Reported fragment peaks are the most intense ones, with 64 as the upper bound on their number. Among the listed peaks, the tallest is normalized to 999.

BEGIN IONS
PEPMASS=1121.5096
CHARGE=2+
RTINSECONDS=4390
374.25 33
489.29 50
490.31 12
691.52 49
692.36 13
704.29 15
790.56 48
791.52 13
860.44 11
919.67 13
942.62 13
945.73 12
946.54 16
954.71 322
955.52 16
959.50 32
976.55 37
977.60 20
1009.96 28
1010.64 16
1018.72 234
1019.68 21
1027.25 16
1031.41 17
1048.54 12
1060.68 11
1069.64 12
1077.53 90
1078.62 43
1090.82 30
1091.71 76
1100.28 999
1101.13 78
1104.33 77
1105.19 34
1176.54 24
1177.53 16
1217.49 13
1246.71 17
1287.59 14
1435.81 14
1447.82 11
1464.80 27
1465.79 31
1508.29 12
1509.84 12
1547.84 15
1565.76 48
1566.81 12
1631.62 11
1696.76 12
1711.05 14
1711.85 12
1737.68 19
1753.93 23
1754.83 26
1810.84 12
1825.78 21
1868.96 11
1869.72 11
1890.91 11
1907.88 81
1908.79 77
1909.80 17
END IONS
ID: [+43.0058]-YKPNMTC[+57.0215]QVTGEVSDDNLK
Match confidence: highly likely
Formula: C92H148N26O35S2; Calculated monoisotopic mass: 2241.0042 Da; Precursor mass error: +0.2 ppm; Matched intensity: 43%; Bonds covered: 11 of 18; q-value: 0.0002; Species: Bacillus subtilis; Observed mass: 2241.005 Da
Explained peaks: y3 374.25, y4 489.29, y4 iso1 490.31, y6 691.52, y6 iso1 692.36, y7 790.56, y7 iso1 791.52, y17++ 954.71, y9-NH3 959.50, y9 976.55, y9 iso1 977.60, y18++ 1018.72, y10 1077.53, y10 iso1 1078.62, y11 1176.54, y11 iso1 1177.53, y13 1464.80, y13 iso1 1465.79, y14 1565.76, y14 iso1 1566.81, b15 1753.93, b15 iso1 1754.83, y17 1907.88, y17 iso1 1908.79

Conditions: Species sampled: Bacillus subtilis subsp. subtilis str. 168. The digestion used trypsin. Fragmentation was done with CID. Fragments were measured at unit resolution, so match them within 0.5 m/z.